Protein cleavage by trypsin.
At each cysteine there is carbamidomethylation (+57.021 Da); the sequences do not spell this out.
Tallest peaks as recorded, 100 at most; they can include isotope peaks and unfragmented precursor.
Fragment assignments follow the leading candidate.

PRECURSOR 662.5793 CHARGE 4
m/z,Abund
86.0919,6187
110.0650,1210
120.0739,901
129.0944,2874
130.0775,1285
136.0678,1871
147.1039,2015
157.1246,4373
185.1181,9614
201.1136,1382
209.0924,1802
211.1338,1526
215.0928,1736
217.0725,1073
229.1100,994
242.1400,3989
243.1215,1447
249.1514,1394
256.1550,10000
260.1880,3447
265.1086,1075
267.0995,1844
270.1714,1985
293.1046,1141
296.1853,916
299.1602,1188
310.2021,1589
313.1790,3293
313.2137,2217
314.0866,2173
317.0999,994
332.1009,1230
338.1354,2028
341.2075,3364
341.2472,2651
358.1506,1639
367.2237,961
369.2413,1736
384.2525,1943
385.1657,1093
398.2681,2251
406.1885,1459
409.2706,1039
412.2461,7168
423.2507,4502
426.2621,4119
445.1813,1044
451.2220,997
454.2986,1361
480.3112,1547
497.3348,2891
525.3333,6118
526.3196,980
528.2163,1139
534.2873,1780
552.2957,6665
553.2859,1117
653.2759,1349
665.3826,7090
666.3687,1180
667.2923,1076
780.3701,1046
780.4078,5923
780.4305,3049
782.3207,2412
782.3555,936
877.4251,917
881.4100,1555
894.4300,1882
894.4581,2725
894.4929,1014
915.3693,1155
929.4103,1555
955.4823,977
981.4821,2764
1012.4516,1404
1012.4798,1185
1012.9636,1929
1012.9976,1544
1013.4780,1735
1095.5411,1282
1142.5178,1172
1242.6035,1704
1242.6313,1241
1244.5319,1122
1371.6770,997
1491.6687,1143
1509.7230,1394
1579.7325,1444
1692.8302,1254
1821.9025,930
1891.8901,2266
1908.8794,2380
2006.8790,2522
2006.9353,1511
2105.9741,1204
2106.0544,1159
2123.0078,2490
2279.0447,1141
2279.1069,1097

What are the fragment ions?
ion	m/z
y3	423.2507
y4	552.2957
y5	665.3826
y6	780.4078
y7	894.4581
y8	981.4821
y9	1095.5411
y10	1242.6035
y13	1579.7325
y14	1692.8302
y16	1908.8794
y17(2+)	1012.4798
y18	2123.0078
y20	2279.1069
b4	369.2413
b5	426.2621
b6	525.3333
b17(2+)	877.4251
y4-H2O	534.2873
y12-NH3	1491.6687
y16-NH3	1891.8901
y17-NH3	2006.8790
y18-NH3	2105.9741
internal HEFN	528.2163

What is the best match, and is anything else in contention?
{"LAALGVVDSEIAHEFNSNDLEYLK": "99%"}

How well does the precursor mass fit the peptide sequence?
The error is -11.2 ppm, given a calculated m/z of 662.5867.

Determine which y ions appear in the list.
y3, y4, y5, y6, y7, y8, y9, y10, y13, y14, y16, y17, y18 and y20.